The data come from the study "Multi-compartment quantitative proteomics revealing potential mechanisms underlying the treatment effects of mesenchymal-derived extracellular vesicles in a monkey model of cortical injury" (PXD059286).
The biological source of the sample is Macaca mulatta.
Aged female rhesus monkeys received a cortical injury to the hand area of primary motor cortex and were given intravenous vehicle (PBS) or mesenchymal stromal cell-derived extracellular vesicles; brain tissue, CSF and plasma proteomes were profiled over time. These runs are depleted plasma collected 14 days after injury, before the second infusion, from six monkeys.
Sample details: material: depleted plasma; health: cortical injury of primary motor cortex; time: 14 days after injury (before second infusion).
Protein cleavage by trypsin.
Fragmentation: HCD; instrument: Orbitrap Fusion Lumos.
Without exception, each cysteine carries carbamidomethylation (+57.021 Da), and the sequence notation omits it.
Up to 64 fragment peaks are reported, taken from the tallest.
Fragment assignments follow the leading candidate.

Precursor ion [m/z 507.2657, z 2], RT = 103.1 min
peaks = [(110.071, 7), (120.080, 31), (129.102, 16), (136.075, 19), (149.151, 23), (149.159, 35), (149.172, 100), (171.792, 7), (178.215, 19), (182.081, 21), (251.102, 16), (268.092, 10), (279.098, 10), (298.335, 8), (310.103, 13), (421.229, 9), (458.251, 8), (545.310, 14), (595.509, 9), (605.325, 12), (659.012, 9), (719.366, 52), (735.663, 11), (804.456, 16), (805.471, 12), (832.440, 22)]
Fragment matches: 120.08 (immonium F), 136.08 (immonium Y), 182.08 (y1), 458.25 (b4), 605.33 (b5), 719.37 (b6), 804.46 (a7), 832.44 (b7)
Putative peptide: RLGMFNIY - 0.95
Molecular formula: C47H72N12O11S; Theoretical neutral mass: 1012.5164 Da; Error: +0.4 ppm; Explained intensity: 36%; Bonds covered: 4 of 7; Neutral mass: 1012.517 Da